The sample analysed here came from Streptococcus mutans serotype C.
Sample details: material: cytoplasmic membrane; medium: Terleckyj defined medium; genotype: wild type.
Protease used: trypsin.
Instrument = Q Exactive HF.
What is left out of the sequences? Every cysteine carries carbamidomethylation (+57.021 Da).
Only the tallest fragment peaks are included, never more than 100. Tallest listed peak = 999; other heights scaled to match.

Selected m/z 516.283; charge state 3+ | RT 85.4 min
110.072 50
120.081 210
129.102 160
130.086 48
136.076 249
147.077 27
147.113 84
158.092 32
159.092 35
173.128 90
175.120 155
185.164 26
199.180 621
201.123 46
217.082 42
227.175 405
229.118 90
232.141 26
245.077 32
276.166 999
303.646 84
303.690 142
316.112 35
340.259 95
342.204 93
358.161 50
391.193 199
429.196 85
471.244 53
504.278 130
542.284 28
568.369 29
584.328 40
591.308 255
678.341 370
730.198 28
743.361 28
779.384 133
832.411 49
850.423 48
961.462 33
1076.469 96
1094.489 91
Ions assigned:
175.120	y1+
276.166	y2+
391.193	y3+
504.278	y4+
591.308	y5+
678.341	y6+
779.384	y7+
850.423	y8+
1094.489	y10+
227.175	b2+
340.259	b3+
568.369	b5+
158.092	y1-NH3+
832.411	y8-H2O+
961.462	y9-H2O+
199.180	a2+
173.128	int SI-CO
201.123	int SI
217.082	int DT
229.118	int LD
245.077	int DE
316.112	int DEA
342.204	int ILD
358.161	int LDE
429.196	int LDEA
471.244	int ILDE
Proposed peptide: ILILDEATSSIDTR [0.99]
Modified residues: none
Chemical formula: C66H115N17O25
Monoisotopic mass: 1545.8250 Da
Bonds covered: 12 of 13
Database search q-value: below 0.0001
Source protein: ABC transporter ATP-binding protein (IGS65_002855, A0AAX1K3S8)
Species: Streptococcus mutans